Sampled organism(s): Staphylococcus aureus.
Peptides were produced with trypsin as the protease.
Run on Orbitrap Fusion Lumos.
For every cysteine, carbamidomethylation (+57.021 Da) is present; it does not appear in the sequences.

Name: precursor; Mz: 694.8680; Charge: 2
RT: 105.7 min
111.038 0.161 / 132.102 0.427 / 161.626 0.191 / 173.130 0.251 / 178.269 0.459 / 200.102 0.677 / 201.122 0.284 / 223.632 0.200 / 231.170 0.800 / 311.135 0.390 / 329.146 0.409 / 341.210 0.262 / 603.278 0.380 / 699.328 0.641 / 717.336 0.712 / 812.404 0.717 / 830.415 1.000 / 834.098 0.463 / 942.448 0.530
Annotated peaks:
- y_1 +L, 132.102
- y_2 +V, 231.170
- b_2 +LS, 201.122
- b_7, 717.336
- b_8 +I, 830.415
- b_7-H2O, 699.328
- b_8-H2O, 812.404
- b_9-NH3, 942.448
- a_2, 173.130
- AQ internal, 200.102
- EAQ-H2O internal, 311.135
- EAQ internal, 329.146
Best hit: LSVDTSNIEAQVL (probable)
Modified residues: none; Share of listed intensity explained: 76%; Bond coverage: 5 of 12; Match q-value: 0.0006; Observed mass: 1387.721 Da; Residues the ladder does not order: L1-S2, V3-N7, E9-Q11